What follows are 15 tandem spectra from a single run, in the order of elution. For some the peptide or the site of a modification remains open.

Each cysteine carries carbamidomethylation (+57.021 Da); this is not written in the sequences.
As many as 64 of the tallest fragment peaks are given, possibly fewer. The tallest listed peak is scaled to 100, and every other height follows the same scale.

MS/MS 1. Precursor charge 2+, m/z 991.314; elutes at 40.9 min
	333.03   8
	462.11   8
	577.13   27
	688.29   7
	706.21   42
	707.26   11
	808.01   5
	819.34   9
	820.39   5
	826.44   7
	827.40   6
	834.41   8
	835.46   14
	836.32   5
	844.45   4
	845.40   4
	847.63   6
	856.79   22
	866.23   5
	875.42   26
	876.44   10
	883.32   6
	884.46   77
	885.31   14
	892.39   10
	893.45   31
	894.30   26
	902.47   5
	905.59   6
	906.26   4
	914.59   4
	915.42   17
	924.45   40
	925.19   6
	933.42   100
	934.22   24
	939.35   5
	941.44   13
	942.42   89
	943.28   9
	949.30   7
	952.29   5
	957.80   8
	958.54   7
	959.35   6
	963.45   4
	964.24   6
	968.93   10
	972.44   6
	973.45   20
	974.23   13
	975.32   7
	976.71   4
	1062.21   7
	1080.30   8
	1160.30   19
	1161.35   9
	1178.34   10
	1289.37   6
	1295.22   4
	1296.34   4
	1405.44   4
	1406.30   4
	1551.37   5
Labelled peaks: 333.03 -> y3, 462.11 -> y4, 577.13 -> y5, 688.29 -> y6-H2O, 706.21 -> y6, 707.26 -> y6 M+1, 819.34 -> y7, 820.39 -> y7 M+1, 834.41 -> y14-H3PO4++, 883.32 -> y14++, 902.47 -> y8-H2O, 942.42 -> precursor-H3PO4++, 964.24 -> b8-H3PO4, 1062.21 -> b8, 1178.34 -> b10-H3PO4, 1405.44 -> b11, 1406.30 -> b11 M+1, 1551.37 -> b13-H3PO4
Best match: ESS[Phospho]DS[Phospho]T[Phospho]NTTIEDEDAK (outside chance) or ESS[Phospho]DS[Phospho]TNT[Phospho]TIEDEDAK (outside chance) or ESS[Phospho]DS[Phospho]TNTT[Phospho]IEDEDAK (outside chance) or ESS[Phospho]DST[Phospho]NT[Phospho]TIEDEDAK (outside chance)

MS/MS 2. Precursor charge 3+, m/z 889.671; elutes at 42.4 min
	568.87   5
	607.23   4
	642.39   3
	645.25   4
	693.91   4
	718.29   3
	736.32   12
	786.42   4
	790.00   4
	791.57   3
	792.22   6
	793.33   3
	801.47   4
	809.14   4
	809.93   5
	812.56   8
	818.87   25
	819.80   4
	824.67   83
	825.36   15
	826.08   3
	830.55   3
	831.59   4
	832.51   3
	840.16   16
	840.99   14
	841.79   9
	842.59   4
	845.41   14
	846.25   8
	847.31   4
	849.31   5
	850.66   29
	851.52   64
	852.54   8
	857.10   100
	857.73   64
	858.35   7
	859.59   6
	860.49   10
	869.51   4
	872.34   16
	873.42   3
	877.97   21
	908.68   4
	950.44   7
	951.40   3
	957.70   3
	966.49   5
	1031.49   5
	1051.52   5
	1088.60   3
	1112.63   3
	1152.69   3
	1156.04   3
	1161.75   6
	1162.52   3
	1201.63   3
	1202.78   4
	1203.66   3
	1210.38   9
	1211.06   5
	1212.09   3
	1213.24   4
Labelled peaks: 568.87 -> b10-H3PO4++, 607.23 -> y5, 642.39 -> b6, 736.32 -> y6, 849.31 -> y7, 850.66 -> b14-H2O++ or b14-NH3++, 857.10 -> precursor-H3PO4+++, 950.44 -> y8, 951.40 -> y8 M+1, 1051.52 -> y9, 1210.38 -> b20++
Best match: KNDGVKES[Phospho]S[Phospho]ES[Phospho]TNTTIEDEDTK (uncertain) or KNDGVKES[Phospho]S[Phospho]EST[Phospho]NTTIEDEDTK (outside chance) or KNDGVKESS[Phospho]ES[Phospho]T[Phospho]NTTIEDEDTK (outside chance) or KNDGVKES[Phospho]SES[Phospho]T[Phospho]NTTIEDEDTK (outside chance)

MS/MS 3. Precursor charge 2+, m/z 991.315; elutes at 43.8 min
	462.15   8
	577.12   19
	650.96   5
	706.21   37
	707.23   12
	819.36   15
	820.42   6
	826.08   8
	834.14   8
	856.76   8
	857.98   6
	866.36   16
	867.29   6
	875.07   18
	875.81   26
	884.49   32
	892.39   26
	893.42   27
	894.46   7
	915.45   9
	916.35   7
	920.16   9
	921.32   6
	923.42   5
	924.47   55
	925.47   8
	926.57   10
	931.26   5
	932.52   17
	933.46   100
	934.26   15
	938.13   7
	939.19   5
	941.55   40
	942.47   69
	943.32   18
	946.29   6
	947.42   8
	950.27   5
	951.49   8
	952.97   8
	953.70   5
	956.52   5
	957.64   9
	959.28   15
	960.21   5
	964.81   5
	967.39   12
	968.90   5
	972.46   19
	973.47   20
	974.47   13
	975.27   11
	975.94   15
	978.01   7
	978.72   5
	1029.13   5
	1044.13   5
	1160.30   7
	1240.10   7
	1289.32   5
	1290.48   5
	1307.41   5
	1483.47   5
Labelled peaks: 462.15 -> y4, 577.12 -> y5, 706.21 -> y6, 707.23 -> y6 M+1, 819.36 -> y7, 820.42 -> y7 M+1, 920.16 -> y8, 921.32 -> y8 M+1, 942.47 -> precursor-H3PO4++, 1044.13 -> b8-H2O, 1307.41 -> b11-H3PO4, 1483.47 -> y12
Best match: ESS[Phospho]DS[Phospho]T[Phospho]NTTIEDEDAK (outside chance) or ES[Phospho]SDS[Phospho]T[Phospho]NTTIEDEDAK (outside chance) or ESS[Phospho]DS[Phospho]TNT[Phospho]TIEDEDAK (outside chance) or ESS[Phospho]DST[Phospho]NT[Phospho]TIEDEDAK (outside chance)

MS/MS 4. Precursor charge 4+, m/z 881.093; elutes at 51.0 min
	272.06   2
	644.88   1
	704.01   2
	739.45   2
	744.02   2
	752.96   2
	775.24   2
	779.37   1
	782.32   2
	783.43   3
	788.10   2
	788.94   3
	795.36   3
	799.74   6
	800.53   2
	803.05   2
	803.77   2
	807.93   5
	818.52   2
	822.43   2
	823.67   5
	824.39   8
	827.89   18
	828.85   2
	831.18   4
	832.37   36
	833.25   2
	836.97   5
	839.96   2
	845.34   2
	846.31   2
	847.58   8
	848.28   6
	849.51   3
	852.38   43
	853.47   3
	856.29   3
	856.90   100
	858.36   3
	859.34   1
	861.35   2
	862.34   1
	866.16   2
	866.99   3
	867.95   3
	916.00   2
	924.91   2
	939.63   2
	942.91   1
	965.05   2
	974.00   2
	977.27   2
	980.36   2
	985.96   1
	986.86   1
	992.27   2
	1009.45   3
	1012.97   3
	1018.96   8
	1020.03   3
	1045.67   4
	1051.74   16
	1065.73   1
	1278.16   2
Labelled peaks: 752.96 -> b12++, 775.24 -> b6, 852.38 -> b22+++, 856.90 -> precursor-H3PO4++++, 1051.74 -> b28-H3PO4+++
Best match: LDHELS[Phospho]LDRESEAGTGSS[Phospho]EHEDGEREGS[Phospho]PR (outside chance) or LDHELS[Phospho]LDRESEAGTGS[Phospho]SEHEDGEREGS[Phospho]PR (outside chance) or LDHELS[Phospho]LDRES[Phospho]EAGTGSSEHEDGEREGS[Phospho]PR (outside chance) or LDHELS[Phospho]LDRESEAGT[Phospho]GSSEHEDGEREGS[Phospho]PR (outside chance)

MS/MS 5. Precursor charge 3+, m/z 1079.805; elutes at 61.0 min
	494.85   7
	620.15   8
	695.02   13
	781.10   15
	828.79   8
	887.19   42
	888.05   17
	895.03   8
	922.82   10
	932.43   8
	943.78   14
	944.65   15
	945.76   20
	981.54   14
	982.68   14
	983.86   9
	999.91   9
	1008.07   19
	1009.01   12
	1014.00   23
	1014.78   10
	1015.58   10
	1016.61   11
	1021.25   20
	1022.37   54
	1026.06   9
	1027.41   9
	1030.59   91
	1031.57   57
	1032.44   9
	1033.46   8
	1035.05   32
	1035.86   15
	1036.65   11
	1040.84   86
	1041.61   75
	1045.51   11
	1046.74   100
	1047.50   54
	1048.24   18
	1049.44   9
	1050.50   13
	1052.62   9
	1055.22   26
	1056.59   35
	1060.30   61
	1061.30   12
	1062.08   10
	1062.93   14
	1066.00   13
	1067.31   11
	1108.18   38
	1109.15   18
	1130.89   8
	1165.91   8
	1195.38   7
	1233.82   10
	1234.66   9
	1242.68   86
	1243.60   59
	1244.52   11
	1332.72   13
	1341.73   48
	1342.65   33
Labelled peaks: 494.85 -> y8++, 695.02 -> y12++, 781.10 -> y14++ or b16++, 887.19 -> y16++, 895.03 -> y25+++, 1008.07 -> y18++, 1022.37 -> b11, 1046.74 -> precursor-H3PO4+++, 1108.18 -> y20++, 1165.91 -> y21++, 1242.68 -> y23++, 1341.73 -> y25++
Best match: GDGGST[Phospho]PTPGDSLQNPDTASEALSEPESQRR via the M+1 peak (uncertain) or GDGGS[Phospho]TPTPGDSLQNPDTASEALSEPESQRR via the M+1 peak (outside chance) or GDGGSTPT[Phospho]PGDSLQNPDTASEALSEPESQRR via the M+1 peak (outside chance)

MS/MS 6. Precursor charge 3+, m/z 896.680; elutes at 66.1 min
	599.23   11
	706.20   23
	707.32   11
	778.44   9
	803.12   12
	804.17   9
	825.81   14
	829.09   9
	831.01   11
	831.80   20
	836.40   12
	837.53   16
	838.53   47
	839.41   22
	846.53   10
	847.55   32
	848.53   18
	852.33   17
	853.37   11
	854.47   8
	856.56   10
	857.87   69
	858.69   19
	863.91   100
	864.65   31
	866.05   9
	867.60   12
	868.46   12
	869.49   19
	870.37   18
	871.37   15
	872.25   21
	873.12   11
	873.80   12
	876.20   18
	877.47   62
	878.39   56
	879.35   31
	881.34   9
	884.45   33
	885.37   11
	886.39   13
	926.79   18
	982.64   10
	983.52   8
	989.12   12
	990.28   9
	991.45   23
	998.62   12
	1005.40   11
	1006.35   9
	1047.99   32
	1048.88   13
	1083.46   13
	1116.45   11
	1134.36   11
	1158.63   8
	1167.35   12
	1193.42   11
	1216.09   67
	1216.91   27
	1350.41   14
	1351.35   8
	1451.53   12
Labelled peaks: 706.20 -> y6, 836.40 -> b9, 863.91 -> precursor-H3PO4+++, 886.39 -> b17-H3PO4++, 991.45 -> y16++, 1047.99 -> y17++, 1083.46 -> y18++ or y9-H2O, 1167.35 -> y20++ or y21-H3PO4++, 1216.09 -> y21++
Best match: GSLPPAALES[Phospho]SDS[Phospho]TNT[Phospho]TIEDEDAK (outside chance) or GSLPPAALES[Phospho]SDS[Phospho]TNTT[Phospho]IEDEDAK (outside chance) or GSLPPAALES[Phospho]SDSTNT[Phospho]T[Phospho]IEDEDAK (outside chance) or GSLPPAALESS[Phospho]DS[Phospho]TNT[Phospho]TIEDEDAK (outside chance)

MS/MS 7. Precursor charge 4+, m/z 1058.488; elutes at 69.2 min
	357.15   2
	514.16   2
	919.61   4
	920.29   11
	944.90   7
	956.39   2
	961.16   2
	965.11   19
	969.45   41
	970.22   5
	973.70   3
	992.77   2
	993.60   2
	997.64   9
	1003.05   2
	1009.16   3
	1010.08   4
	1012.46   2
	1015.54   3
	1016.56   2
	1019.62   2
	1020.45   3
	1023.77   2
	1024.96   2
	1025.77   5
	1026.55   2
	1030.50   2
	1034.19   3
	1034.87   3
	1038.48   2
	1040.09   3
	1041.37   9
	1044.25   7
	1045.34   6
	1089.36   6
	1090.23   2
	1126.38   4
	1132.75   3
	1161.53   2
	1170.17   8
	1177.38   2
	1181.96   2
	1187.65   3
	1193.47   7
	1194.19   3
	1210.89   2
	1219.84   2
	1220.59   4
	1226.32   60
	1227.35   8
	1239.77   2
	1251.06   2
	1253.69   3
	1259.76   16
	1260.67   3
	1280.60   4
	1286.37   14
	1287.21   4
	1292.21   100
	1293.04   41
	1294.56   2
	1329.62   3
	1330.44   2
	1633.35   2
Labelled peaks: 357.15 -> b3, 919.61 -> b17-H3PO4++, 920.29 -> y25+++, 965.11 -> b26+++, 1025.77 -> b19-H3PO4++, 1259.76 -> y34+++, 1286.37 -> y35-H2O+++ or y35-NH3+++, 1292.21 -> y35+++
Best match: ENIPT[Phospho]PALEPQTTVIHNPDGNKESTESSNTTIEDEDVK via the M+1 peak (outside chance) or ENIPTPALEPQT[Phospho]TVIHNPDGNKESTESSNTTIEDEDVK via the M+1 peak (outside chance) or ENIPTPALEPQTT[Phospho]VIHNPDGNKESTESSNTTIEDEDVK via the M+1 peak (outside chance) or ENIPTPALEPQTTVIHNPDGNKESTESS[Phospho]NTTIEDEDVK via the M+1 peak (outside chance)

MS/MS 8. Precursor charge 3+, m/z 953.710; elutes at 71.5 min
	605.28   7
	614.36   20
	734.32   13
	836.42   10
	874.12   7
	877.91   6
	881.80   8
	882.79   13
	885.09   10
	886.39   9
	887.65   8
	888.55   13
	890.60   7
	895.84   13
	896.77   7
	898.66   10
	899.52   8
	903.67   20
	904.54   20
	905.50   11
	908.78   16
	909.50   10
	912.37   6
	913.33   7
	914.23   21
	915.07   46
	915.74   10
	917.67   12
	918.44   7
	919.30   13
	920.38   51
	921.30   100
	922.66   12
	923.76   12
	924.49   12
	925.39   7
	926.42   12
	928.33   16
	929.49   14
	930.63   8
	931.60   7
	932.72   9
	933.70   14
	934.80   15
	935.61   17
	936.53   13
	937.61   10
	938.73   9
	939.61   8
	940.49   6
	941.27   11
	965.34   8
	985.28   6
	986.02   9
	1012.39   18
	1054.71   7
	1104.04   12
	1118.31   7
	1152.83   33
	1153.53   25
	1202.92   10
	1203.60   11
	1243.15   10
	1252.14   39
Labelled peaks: 605.28 -> y5, 734.32 -> y6, 836.42 -> b8, 921.30 -> precursor-H3PO4+++, 965.34 -> b9, 1012.39 -> y16++, 1152.83 -> y19++, 1153.53 -> b11, 1203.60 -> y20++, 1252.14 -> y21++
Best match: ENIPTPALESTES[Phospho]S[Phospho]NTT[Phospho]IEDEDVK (outside chance) or ENIPTPALESTES[Phospho]S[Phospho]NT[Phospho]TIEDEDVK (outside chance) or ENIPTPALESTES[Phospho]SNT[Phospho]T[Phospho]IEDEDVK (outside chance) or ENIPTPALES[Phospho]TES[Phospho]SNT[Phospho]TIEDEDVK (outside chance)

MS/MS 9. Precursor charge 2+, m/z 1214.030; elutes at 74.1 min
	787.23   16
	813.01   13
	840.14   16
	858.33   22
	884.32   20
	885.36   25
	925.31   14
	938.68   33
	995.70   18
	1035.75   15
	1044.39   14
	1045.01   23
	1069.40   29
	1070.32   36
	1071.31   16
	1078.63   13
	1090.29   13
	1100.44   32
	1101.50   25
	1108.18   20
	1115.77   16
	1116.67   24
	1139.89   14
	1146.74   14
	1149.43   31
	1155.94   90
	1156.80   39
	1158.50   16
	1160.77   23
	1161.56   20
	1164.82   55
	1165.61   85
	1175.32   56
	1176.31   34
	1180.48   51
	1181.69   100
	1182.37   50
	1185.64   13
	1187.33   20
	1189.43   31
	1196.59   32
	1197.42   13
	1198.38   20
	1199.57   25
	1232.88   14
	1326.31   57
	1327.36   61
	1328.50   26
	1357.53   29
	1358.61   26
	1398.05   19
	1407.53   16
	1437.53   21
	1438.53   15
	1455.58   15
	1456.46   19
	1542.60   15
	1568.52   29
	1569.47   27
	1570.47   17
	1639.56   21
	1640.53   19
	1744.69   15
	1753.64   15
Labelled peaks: 787.23 -> b8, 858.33 -> b9, 884.32 -> y8, 1069.40 -> y10, 1100.44 -> b11 or y11-H3PO4, 1164.82 -> precursor-H3PO4++, 1198.38 -> y11, 1326.31 -> y13, 1357.53 -> b14 or y14-H3PO4, 1455.58 -> y14, 1542.60 -> b16, 1568.52 -> y15, 1569.47 -> y15 M+1, 1639.56 -> y16, 1640.53 -> y16 M+1
Best match: LAGDMGELALEGAEGQAEGST[Phospho]PDK via the M+1 peak (uncertain) or LAGDMGELALEGAEGQAEGS[Phospho]TPDK via the M+1 peak (outside chance)

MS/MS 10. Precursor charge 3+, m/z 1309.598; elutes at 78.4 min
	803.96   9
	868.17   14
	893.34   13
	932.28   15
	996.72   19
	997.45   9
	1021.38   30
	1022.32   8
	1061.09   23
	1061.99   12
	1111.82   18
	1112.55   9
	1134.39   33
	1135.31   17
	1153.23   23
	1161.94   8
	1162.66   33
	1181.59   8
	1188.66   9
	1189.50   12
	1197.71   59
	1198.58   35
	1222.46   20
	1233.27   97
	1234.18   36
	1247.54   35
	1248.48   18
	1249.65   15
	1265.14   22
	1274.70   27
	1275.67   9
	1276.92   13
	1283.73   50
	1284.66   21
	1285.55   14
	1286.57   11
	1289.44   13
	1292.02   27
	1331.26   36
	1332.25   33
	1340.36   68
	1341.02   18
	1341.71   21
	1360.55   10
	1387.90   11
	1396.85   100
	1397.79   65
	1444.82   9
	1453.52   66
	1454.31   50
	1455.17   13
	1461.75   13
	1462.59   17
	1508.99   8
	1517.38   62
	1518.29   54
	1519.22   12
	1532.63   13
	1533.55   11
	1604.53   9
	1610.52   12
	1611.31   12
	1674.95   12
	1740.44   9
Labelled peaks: 803.96 -> b13++, 868.17 -> b14++, 893.34 -> y8, 932.28 -> b15++, 996.72 -> b16++, 1021.38 -> y9, 1022.32 -> y9 M+1, 1061.09 -> b17++, 1111.82 -> b18++, 1134.39 -> y10, 1135.31 -> y10 M+1, 1153.23 -> b19-H2O++, 1161.94 -> b19++, 1188.66 -> b20-H2O++, 1197.71 -> b20++, 1222.46 -> b10, 1233.27 -> b21++, 1247.54 -> y11, 1248.48 -> y11 M+1, 1265.14 -> b33+++, 1274.70 -> b22-H2O++, 1283.73 -> b22++, 1331.26 -> b23-H2O++, 1340.36 -> b23++, 1360.55 -> y12, 1387.90 -> b24-H2O++, 1396.85 -> b24++, 1453.52 -> b25++, 1461.75 -> y13, 1517.38 -> b26++, 1532.63 -> y14, 1533.55 -> y14 M+1, 1610.52 -> b28++, 1674.95 -> b29++
Best match: RAACEQLHQQQQQQQEETTAATLLLQGEEEGEED via the M+1 peak (probable)

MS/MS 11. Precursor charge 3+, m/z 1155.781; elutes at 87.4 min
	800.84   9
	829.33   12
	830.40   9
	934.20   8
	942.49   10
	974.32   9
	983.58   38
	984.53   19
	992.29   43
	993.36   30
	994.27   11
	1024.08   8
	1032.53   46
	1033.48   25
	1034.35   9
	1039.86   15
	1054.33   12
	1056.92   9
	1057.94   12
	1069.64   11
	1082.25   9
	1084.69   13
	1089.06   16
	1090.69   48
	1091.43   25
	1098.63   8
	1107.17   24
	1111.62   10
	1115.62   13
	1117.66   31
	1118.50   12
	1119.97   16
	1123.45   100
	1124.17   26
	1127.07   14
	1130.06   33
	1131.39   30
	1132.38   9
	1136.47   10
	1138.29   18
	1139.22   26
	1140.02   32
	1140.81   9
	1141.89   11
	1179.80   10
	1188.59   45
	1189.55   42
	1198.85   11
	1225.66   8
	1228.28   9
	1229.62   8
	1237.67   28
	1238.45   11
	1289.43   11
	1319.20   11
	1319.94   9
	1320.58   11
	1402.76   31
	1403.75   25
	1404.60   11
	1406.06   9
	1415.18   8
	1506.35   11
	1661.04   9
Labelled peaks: 800.84 -> b13++, 829.33 -> b6, 974.32 -> b7-H2O, 983.58 -> y24++ or y25-H3PO4++, 992.29 -> b7, 993.36 -> b7 M+1, 1024.08 -> y25-NH3++, 1032.53 -> y25++, 1039.86 -> y26-H3PO4++, 1089.06 -> y26++, 1090.69 -> y27-H3PO4++, 1115.62 -> b22-H3PO4++, 1123.45 -> precursor-H3PO4+++, 1127.07 -> b21-H2O++, 1138.29 -> y14, 1139.22 -> y27++, 1188.59 -> b9 or y29-H3PO4++, 1237.67 -> y29++, 1289.43 -> b10, 1319.20 -> y30++, 1402.76 -> b11, 1403.75 -> b11 M+1
Best match: HFTEQWYPVTLPTGS[Phospho]GGSGGMGSGGGGGS[Phospho]GGGS[Phospho]GGK (outside chance) or HFTEQWYPVTLPTGSGGS[Phospho]GGMGSGGGGGS[Phospho]GGGS[Phospho]GGK (outside chance) or HFTEQWYPVTLPTGS[Phospho]GGS[Phospho]GGMGSGGGGGSGGGS[Phospho]GGK (outside chance) or HFTEQWYPVTLPTGS[Phospho]GGSGGMGS[Phospho]GGGGGSGGGS[Phospho]GGK (outside chance)

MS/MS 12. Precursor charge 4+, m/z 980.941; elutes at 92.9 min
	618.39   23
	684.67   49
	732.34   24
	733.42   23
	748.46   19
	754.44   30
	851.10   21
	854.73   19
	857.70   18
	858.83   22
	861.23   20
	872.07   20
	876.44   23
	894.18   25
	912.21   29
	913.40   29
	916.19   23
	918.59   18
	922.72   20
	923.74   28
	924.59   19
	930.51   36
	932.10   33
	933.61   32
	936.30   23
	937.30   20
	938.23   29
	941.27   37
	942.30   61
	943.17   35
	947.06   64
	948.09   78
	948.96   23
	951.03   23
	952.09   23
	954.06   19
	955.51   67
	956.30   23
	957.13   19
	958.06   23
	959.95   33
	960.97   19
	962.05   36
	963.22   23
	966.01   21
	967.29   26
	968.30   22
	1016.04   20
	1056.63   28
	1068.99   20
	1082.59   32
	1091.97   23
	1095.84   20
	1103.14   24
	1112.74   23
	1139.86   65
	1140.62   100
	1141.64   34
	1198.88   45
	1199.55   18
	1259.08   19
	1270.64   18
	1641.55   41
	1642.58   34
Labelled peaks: 618.39 -> b5, 684.67 -> y13++, 732.34 -> y6, 854.73 -> y16++, 938.23 -> y17++, 1091.97 -> y20++, 1112.74 -> y10, 1139.86 -> y21++, 1270.64 -> y12, 1641.55 -> b13, 1642.58 -> b13 M+1
Best match: TFQQIQEEEDDDYPGSYS[Phospho]PQDPSAGPLLTEELIK via the M+1 peak (uncertain) or TFQQIQEEEDDDYPGSY[Phospho]SPQDPSAGPLLTEELIK via the M+1 peak (outside chance) or TFQQIQEEEDDDYPGS[Phospho]YSPQDPSAGPLLTEELIK via the M+1 peak (outside chance)

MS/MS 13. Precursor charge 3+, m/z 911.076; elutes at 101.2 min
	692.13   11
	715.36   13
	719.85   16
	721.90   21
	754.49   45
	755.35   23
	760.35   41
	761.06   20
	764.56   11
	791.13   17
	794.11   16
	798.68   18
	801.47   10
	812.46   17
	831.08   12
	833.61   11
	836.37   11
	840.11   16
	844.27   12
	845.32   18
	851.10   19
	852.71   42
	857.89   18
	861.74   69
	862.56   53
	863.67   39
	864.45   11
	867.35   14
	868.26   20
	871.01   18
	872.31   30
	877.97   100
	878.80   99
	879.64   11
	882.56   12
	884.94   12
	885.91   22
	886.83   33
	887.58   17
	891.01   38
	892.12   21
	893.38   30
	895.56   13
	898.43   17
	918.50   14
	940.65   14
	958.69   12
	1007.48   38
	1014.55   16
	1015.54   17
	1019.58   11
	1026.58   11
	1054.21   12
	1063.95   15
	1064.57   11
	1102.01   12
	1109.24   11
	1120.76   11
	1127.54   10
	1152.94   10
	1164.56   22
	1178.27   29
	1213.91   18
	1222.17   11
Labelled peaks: 754.49 -> y6, 801.47 -> b8-H3PO4, 898.43 -> b9-H3PO4, 940.65 -> b17-H3PO4++, 1007.48 -> y16++, 1014.55 -> y8, 1063.95 -> y17++, 1120.76 -> y18++, 1178.27 -> y19++, 1213.91 -> y20++ or b21++
Best match: AAYADLLT[Phospho]PLISKLS[Phospho]PYPSS[Phospho]PMR (favoured) or AAYADLLT[Phospho]PLISKLS[Phospho]PYPS[Phospho]SPMR (outside chance)

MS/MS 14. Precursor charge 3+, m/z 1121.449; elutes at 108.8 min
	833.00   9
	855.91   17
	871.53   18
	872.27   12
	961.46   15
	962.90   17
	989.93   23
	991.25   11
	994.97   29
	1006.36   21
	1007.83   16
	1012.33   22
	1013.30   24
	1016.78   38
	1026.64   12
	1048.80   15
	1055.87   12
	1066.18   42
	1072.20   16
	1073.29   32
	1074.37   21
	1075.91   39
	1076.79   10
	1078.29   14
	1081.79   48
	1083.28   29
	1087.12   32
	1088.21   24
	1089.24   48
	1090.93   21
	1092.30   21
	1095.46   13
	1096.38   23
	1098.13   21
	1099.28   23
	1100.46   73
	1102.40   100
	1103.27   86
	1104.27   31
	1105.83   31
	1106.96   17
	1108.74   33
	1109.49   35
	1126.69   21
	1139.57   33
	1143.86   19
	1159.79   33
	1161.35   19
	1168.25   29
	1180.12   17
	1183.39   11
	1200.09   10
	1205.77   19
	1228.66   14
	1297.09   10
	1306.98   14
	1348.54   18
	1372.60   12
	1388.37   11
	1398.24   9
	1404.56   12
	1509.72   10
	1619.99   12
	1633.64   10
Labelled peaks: 961.46 -> y10, 991.25 -> b23++, 1016.78 -> y35+++, 1108.74 -> b27-H3PO4++, 1139.57 -> y26++, 1372.60 -> b16
Best match: NAKGGGGNS[Phospho]SSSGSGSGSGSGS[Phospho]PSTGSSGSSSSPGARR via the M+1 peak (outside chance) or NAKGGGGNS[Phospho]SSSGSGSGSGSGSPSTGSSGSSSS[Phospho]PGARR via the M+1 peak (outside chance)

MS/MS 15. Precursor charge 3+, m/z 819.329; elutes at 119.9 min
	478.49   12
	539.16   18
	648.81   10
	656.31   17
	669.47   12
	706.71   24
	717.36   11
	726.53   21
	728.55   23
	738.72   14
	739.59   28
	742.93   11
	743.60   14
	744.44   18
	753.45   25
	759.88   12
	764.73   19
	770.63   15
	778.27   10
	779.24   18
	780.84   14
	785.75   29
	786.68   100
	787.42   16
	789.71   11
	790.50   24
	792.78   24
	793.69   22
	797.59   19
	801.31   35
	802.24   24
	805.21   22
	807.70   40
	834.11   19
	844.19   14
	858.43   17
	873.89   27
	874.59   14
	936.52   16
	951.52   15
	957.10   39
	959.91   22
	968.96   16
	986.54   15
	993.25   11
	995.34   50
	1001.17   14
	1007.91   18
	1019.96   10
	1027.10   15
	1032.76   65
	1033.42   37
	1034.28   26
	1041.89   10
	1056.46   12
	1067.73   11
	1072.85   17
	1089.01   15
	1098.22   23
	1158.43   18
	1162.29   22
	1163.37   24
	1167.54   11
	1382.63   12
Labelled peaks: 936.52 -> y9, 968.96 -> b18++, 1033.42 -> b19++, 1162.29 -> b22++
Best match: DNLTLWTSDSAGEECDAAEGAEN via the M+1 peak (outside chance) or DNLTLWTSDSAGEECDAAEGAEN[Deamidated] (outside chance)

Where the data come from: Origin (species): Mus musculus. Sample conditions: material: hippocampus; time: 9 months of age; extract: TiO2-enriched phosphopeptides. The digesting enzyme was trypsin. Tandem mass spectra were obtained on LTQ Orbitrap Elite by means of CID fragmentation. MS2 resolution: low (0.5 m/z tolerance).